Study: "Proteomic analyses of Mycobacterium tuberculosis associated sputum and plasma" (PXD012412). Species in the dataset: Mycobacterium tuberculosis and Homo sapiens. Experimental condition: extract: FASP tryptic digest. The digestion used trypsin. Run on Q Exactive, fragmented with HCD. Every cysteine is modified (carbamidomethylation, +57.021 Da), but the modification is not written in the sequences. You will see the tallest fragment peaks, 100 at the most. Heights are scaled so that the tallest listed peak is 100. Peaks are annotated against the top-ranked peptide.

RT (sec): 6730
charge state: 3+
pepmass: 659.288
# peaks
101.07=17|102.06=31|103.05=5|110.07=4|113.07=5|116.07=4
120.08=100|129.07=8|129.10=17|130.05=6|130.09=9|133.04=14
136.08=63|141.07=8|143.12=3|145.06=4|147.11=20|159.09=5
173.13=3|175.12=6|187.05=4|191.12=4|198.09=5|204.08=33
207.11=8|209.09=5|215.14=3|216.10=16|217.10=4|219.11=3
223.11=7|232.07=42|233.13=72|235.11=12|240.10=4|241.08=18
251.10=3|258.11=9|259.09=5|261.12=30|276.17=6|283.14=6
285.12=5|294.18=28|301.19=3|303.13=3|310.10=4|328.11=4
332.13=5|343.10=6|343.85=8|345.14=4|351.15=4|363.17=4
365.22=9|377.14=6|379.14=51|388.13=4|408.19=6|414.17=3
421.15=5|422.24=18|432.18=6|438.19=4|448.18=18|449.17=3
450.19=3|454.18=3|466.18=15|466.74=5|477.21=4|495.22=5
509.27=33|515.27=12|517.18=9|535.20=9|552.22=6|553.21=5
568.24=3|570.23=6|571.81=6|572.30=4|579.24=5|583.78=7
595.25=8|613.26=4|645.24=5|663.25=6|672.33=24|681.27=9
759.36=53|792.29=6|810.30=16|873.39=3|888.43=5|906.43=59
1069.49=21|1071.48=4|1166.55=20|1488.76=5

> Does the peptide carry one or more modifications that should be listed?
No, none.

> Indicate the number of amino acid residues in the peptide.
It contains 17 residues.

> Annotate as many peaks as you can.
101.07 immonium Q | 102.06 immonium E | 120.08 immonium F | 129.07 int(GA) | 129.10 y1-H2O | 130.09 y1-NH3 | 133.04 a1 | 136.08 immonium Y | 145.06 int(SG) | 147.11 y1 | 191.12 int(AF-CO) | 198.09 int(SQ-H2O) | 204.08 a2 | 207.11 int(FS-CO) | 216.10 int(SQ) | 217.10 int(FS-H2O) | 219.11 int(AF) | 223.11 int(SY-CO) | 232.07 b2 | 233.13 int(PY-CO) | 235.11 int(FS) | 240.10 int(QE-H2O) | 251.10 int(SY) | 258.11 int(QE) | 261.12 int(PY) | 276.17 y2-H2O | 285.12 int(SSQ-H2O) | 294.18 y2 | 303.13 int(SSQ) | 345.14 int(SQE) | 351.15 a3 | 363.17 int(SGAF) | 365.22 y3 | 379.14 b3 | 408.19 int(PYF) | 422.24 y4 | 450.19 int(FSSQ) | 466.18 b4 | 495.22 int(PYFS) | 509.27 y5 | 535.20 b5-H2O | 553.21 b5 | 583.78 y10 2+ | 663.25 b6-H2O | 672.33 y6 | 681.27 b6 | 759.36 y7 | 792.29 b7-H2O | 810.30 b7 | 888.43 y8-H2O | 906.43 y8 | 1069.49 y9 | 1166.55 y10

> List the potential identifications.
CAFSSQEPYFSYSGAFK
Match probability: 99%